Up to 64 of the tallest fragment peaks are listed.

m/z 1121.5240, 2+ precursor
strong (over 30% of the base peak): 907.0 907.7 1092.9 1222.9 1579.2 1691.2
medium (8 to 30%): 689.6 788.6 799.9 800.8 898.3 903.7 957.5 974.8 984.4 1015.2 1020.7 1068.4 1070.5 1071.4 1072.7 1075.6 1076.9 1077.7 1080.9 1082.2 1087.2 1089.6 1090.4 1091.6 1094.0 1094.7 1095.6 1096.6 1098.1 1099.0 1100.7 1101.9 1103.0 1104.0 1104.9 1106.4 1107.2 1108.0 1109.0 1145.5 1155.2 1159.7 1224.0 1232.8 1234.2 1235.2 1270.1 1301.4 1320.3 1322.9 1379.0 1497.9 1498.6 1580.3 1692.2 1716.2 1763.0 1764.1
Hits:
1. FQM[Oxidation]EPNTGVTFADVAGVDEAK: 0.90
Calculated mass: 2241.0260 Da | Error: +3.3 ppm | Intensity explained: 20% | Bonds covered: 8 of 20 | Measured neutral mass: 2241.033 Da | Stretches of unproven order: F1-Q2, M3-E4, P5-T7, G8-V9, T10-F11, A15-K21
Fragment assignments: 1691.2: y17, 1222.9: y12, 903.7: y9, 1224.0: y12 13C, 984.4: y19^2+, 689.6: y7, 974.8: y10, 1379.0: y14, 1764.1: b17-H2O 13C, 1763.0: b17-H2O, 1692.2: y17 13C, 1020.7: b9, 788.6: y8

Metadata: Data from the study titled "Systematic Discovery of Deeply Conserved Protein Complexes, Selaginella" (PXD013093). Sample source (organism): Selaginella moellendorffii. Digestion of the proteins employed trypsin. Spectra were acquired on Orbitrap Fusion Lumos. MS2 resolution: low (0.5 m/z tolerance).